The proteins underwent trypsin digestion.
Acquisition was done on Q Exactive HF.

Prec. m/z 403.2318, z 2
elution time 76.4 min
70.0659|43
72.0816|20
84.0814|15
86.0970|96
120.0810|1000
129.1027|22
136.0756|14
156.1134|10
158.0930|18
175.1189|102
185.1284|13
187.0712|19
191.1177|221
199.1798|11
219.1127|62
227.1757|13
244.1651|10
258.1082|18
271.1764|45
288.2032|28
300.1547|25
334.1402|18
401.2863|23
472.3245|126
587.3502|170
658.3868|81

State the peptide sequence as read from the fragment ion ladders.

Converting the precursor at m/z 403.2318 (2+) to neutral mass gives 804.449 Da.

Reading from the C-terminal end, the y series starts at water plus a proton (19.018):
y1 175.1189: +156.1011 = R
y2 288.2032: +113.0843 = L/I
y3 401.2863: +113.0831 = L/I
y4 472.3245: +71.0382 = A
y5 587.3502: +115.0257 = D
y6 658.3868: +71.0366 = A
Interval from the last y ion to the full peptide (MH+): 147.07 = F

b fragments, read from the N-terminus, starting with one proton (1.007):
b2 219.1127: +218.1054 = a gap that may be A + F (this step gives no order)
b3 334.1402: +115.0275 = D

The sequence assigned to this spectrum is FADALLR, and its computed mass is 804.449 Da. Telling L from I takes more than these masses.

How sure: secure, 99%
Explained peaks: 86.0970 (imm L/I); 120.0810 (imm F); 158.0930 (y1-NH3+); 175.1189 (y1+); 185.1284 (int(AL)); 187.0712 (int(AD)); 191.1177 (a2+); 199.1798 (int(LL-CO)); 219.1127 (b2+); 227.1757 (int(LL)); 258.1082 (int(ADA)); 271.1764 (y2-NH3+); 288.2032 (y2+); 300.1547 (int(DAL)); 334.1402 (b3+); 401.2863 (y3+); 472.3245 (y4+); 587.3502 (y5+); 658.3868 (y6+)